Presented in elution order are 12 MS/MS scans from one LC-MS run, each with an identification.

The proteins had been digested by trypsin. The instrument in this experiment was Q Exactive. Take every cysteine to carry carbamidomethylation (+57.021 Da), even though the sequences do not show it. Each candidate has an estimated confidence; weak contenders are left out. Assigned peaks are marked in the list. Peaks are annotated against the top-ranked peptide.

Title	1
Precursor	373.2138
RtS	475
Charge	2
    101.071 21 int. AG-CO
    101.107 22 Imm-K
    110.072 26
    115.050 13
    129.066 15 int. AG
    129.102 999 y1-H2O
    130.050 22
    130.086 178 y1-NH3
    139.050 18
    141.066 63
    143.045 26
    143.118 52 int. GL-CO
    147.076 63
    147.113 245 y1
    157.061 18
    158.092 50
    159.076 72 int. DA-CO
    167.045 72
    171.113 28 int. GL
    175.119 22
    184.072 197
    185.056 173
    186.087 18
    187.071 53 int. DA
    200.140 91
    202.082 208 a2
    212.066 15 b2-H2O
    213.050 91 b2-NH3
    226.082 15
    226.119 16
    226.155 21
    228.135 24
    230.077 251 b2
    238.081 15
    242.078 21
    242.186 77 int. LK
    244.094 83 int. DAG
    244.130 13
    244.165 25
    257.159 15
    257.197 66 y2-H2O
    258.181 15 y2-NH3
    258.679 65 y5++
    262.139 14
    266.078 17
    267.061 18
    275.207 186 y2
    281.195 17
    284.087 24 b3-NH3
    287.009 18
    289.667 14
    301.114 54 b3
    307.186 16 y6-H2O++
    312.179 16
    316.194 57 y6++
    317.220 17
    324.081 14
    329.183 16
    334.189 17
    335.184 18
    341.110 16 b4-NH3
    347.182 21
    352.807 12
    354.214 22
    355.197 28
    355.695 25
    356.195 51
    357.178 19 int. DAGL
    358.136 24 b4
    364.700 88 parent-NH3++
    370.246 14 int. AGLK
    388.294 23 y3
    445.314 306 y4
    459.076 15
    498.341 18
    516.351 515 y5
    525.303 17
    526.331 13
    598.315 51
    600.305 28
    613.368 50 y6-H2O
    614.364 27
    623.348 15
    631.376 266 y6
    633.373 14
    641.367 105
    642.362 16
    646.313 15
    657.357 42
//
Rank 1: NDAGLKK
Confidence: confident
Chemical formula: C31H56N10O11; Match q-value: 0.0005; Precursor neutral mass: 744.413 Da

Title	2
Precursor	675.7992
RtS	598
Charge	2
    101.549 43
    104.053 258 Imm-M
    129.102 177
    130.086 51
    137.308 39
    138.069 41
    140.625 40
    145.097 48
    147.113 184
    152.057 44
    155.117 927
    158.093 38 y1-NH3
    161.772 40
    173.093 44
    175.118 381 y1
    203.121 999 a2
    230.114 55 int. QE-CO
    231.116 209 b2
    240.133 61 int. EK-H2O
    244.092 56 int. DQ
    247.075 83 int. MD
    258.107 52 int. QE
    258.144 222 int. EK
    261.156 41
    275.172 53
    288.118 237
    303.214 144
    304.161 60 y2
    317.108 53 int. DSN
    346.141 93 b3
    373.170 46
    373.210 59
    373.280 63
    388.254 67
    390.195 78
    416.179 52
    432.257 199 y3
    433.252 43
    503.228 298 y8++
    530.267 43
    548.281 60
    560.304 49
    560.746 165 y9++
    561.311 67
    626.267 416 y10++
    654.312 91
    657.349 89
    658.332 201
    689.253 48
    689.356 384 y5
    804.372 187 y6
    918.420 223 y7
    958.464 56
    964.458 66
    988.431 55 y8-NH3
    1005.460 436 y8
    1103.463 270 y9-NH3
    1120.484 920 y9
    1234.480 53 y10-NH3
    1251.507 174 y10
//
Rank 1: VMDSNDQEKER
Confidence: confident
Chemical formula: C52H87N17O23S; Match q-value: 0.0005; Precursor neutral mass: 1349.584 Da

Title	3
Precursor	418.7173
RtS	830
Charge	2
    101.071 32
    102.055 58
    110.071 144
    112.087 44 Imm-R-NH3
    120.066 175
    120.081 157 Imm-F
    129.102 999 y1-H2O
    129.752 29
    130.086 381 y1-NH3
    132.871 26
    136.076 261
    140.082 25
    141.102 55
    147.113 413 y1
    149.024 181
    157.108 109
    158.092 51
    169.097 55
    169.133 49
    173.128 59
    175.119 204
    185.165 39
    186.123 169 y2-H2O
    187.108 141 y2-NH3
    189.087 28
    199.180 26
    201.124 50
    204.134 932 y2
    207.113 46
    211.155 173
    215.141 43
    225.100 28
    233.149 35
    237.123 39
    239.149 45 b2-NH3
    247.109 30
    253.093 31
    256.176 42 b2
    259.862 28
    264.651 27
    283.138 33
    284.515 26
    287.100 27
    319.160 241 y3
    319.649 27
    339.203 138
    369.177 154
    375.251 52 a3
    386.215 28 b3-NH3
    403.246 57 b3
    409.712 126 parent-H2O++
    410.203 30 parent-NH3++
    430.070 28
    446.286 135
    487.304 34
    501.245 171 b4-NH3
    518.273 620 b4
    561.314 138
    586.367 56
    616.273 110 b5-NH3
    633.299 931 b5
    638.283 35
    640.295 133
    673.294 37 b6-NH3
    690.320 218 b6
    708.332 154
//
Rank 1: RVFDDGK
Confidence: confident
Chemical formula: C36H57N11O12; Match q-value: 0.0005; Precursor neutral mass: 835.420 Da

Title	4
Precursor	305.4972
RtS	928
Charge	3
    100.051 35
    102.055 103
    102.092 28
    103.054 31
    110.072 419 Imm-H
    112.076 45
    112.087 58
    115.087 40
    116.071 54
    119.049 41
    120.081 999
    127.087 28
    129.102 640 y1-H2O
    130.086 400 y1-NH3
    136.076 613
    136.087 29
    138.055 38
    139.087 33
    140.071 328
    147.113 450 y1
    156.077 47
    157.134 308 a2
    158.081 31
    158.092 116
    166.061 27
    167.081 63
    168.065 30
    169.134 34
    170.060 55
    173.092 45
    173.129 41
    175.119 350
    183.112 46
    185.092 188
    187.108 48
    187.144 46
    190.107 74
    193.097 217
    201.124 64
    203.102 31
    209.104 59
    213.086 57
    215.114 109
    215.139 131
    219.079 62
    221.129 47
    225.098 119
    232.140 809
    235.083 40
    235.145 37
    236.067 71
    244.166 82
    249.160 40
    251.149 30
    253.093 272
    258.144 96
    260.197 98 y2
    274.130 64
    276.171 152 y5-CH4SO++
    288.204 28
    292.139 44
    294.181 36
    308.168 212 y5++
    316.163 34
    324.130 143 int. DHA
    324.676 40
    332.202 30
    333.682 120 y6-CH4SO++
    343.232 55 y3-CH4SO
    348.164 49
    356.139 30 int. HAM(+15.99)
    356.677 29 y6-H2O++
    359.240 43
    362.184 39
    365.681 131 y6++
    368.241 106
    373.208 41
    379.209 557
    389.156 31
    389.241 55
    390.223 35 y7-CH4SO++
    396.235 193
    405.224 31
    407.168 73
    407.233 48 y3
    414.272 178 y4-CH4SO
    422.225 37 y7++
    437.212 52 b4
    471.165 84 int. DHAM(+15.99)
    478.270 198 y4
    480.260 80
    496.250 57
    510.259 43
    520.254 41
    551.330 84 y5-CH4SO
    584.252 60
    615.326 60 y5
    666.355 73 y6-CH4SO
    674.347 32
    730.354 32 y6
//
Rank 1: ALDHAM(+15.99)IK
Confidence: confident
Chemical formula: C39H67N11O12S; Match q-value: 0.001; Precursor neutral mass: 913.470 Da

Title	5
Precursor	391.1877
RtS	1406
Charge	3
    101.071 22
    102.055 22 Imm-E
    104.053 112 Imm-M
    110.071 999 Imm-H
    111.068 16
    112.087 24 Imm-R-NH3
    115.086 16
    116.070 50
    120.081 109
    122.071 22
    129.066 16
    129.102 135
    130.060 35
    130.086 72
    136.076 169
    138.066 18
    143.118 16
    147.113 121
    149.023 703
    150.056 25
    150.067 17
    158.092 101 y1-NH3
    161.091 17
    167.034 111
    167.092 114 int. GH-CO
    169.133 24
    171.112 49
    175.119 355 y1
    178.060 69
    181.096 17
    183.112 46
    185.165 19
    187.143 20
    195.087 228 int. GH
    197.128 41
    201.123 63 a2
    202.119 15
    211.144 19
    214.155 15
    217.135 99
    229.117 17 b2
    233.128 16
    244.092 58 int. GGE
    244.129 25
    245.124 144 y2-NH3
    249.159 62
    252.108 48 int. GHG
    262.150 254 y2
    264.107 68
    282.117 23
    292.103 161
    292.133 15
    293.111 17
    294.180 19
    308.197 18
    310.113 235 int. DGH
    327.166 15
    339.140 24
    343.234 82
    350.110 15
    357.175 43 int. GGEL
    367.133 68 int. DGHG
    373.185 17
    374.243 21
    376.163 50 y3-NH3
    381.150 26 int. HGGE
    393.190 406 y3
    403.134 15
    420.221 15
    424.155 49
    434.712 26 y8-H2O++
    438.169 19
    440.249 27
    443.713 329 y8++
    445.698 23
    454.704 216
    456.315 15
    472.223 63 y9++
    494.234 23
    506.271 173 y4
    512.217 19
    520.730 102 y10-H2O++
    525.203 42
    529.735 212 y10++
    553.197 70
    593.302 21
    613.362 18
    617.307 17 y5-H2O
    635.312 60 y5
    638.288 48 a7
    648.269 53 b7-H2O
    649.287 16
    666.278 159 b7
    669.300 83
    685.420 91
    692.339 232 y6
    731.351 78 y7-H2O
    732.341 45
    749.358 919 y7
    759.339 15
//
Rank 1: LDGHGGELMSR
Confidence: confident
Chemical formula: C47H78N16O17S; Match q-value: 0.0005; Precursor neutral mass: 1170.541 Da

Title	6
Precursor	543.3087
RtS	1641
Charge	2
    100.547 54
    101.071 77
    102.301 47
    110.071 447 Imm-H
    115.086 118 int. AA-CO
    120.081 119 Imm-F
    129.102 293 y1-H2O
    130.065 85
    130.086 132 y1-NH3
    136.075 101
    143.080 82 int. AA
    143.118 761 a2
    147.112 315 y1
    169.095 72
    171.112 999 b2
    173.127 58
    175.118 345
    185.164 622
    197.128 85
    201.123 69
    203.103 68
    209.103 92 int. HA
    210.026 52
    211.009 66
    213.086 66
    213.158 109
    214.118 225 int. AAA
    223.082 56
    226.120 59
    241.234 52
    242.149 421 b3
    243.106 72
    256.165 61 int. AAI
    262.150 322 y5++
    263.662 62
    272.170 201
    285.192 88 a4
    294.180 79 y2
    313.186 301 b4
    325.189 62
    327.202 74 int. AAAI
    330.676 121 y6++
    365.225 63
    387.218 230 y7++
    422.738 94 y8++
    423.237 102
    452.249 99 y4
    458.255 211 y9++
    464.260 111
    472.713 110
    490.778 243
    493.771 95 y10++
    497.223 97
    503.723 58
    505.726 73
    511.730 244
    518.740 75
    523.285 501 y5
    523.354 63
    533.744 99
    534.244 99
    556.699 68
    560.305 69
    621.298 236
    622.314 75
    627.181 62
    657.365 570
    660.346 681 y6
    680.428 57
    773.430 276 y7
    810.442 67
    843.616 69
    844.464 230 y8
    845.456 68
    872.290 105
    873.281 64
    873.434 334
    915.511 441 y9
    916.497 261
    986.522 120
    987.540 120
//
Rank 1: VAAAIHAGTFK
Confidence: confident
Chemical formula: C50H80N14O13; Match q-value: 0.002; Precursor neutral mass: 1084.603 Da

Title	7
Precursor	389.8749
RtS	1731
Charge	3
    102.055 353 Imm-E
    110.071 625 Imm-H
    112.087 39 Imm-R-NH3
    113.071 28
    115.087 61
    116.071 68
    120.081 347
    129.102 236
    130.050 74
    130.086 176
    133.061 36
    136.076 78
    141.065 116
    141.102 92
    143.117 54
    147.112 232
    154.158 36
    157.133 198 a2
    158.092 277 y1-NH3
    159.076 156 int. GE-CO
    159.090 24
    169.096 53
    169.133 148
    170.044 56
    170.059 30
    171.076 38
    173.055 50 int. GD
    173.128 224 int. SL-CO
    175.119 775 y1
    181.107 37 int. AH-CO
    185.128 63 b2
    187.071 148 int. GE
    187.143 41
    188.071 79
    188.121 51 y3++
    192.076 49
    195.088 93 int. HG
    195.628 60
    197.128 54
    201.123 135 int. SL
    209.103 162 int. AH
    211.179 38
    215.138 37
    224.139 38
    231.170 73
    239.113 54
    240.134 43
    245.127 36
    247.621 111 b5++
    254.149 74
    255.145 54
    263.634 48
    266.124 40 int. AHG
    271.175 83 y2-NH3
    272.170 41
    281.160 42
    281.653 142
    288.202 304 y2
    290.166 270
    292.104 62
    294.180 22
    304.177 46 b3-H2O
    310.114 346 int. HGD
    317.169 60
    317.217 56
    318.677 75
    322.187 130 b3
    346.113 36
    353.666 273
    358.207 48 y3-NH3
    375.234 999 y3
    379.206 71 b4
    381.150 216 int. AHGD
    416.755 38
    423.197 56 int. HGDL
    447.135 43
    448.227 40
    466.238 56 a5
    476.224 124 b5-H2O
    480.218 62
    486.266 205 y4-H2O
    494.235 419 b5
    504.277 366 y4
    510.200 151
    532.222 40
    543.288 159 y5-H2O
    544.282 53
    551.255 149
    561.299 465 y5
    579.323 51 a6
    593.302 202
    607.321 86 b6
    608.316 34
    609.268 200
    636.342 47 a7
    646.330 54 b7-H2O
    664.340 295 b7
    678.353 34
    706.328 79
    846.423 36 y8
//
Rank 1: LAHGDLGESLR
Confidence: confident
Chemical formula: C49H82N16O17; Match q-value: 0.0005; Precursor neutral mass: 1166.603 Da

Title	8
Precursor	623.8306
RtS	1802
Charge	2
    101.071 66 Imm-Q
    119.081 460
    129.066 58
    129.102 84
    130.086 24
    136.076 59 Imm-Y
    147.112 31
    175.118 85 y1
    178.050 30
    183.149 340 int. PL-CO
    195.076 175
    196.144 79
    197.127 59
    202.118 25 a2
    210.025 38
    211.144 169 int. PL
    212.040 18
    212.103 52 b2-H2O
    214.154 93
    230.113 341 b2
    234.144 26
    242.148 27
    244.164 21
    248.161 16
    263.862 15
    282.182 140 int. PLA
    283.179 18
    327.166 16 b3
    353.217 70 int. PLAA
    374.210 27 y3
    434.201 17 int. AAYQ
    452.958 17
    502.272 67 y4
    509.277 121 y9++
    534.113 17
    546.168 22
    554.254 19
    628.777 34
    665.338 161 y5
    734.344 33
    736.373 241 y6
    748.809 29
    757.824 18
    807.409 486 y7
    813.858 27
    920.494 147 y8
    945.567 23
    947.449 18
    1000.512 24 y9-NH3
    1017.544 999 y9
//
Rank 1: TQPLAAYQAQR
Confidence: confident
Chemical formula: C54H87N17O17; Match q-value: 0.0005; Precursor neutral mass: 1245.647 Da

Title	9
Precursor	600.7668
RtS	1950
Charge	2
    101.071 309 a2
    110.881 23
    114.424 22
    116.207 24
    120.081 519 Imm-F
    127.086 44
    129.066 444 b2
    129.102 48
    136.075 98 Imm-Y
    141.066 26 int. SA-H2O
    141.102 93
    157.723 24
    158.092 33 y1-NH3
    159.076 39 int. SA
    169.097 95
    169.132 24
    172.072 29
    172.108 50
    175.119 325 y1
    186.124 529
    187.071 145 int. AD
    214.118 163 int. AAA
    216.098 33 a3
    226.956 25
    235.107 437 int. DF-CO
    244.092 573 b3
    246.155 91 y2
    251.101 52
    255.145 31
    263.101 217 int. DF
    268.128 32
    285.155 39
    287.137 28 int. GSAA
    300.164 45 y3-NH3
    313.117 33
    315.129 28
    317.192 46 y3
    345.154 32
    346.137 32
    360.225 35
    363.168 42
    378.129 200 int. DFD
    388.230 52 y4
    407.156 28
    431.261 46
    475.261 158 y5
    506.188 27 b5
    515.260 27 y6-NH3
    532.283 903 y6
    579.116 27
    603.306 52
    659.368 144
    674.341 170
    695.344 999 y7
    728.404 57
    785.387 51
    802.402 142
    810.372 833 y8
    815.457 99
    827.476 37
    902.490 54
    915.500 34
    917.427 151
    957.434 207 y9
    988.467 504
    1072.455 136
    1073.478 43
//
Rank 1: GADFDYGSAAAR
Confidence: confident
Chemical formula: C51H73N15O19; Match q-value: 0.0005; Precursor neutral mass: 1199.519 Da

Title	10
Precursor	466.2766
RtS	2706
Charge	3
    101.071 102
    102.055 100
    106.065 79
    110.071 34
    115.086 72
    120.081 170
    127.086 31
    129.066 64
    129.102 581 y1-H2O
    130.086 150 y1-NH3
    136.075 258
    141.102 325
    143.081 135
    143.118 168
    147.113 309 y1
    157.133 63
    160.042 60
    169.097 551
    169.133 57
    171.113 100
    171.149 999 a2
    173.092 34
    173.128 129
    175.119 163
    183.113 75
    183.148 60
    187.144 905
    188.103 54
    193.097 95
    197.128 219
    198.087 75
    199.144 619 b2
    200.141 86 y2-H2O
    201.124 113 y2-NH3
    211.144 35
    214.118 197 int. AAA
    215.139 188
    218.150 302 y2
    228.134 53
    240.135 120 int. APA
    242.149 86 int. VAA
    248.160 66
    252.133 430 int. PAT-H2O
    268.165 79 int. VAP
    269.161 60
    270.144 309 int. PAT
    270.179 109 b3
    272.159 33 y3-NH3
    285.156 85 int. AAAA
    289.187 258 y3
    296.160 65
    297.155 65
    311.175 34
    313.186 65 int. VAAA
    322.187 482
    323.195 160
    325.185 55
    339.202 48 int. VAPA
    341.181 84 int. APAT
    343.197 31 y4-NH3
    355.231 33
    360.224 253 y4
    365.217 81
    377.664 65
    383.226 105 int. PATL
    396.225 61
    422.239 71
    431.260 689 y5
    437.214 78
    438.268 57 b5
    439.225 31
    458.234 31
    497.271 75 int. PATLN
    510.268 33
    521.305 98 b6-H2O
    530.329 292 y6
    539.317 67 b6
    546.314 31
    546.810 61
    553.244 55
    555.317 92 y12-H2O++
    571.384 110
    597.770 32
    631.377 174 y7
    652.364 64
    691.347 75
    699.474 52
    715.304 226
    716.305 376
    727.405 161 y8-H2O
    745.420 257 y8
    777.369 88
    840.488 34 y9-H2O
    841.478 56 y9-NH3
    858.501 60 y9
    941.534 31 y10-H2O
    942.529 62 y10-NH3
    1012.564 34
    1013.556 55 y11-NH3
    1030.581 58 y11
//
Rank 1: VVAPATLNTVAAAAK
Confidence: confident
Chemical formula: C62H109N17O19; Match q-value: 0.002; Precursor neutral mass: 1395.808 Da

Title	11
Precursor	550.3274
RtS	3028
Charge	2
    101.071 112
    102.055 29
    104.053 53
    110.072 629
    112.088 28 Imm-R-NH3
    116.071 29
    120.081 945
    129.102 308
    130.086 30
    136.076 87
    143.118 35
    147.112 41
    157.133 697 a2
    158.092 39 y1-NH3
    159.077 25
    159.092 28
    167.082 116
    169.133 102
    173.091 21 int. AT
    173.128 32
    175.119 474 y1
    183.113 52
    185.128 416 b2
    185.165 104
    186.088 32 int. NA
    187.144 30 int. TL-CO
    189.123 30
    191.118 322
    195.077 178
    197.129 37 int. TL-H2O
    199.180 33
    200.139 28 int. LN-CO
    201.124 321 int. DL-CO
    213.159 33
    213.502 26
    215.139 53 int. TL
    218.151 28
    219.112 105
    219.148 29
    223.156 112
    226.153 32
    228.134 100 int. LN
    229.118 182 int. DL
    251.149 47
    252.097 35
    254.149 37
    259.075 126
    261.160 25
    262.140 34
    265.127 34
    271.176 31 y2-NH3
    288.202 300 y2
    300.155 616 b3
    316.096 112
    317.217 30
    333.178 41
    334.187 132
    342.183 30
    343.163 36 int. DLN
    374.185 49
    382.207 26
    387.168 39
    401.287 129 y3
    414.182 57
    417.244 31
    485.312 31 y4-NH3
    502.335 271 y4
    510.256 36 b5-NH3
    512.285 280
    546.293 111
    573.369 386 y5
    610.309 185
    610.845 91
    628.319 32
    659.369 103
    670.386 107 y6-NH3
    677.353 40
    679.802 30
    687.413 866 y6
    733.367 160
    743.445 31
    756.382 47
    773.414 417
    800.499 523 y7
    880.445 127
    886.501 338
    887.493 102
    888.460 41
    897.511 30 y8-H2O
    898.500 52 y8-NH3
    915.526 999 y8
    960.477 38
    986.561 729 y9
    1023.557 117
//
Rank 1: IADLNATLIR
Confidence: confident
Chemical formula: C48H86N14O15; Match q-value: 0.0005; Precursor neutral mass: 1098.640 Da

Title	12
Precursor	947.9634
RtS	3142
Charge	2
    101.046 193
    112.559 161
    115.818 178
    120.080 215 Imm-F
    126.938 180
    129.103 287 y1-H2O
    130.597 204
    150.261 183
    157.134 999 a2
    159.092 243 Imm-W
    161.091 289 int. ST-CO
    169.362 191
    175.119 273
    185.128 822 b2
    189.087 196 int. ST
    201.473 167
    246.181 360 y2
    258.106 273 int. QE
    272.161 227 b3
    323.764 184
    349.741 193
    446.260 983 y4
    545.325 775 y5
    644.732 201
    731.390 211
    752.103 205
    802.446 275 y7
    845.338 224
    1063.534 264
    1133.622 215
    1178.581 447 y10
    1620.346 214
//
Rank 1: AISTSQEDFNAWVAEVK
Confidence: fairly confident
Chemical formula: C84H127N21O29; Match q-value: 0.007; Precursor neutral mass: 1893.912 Da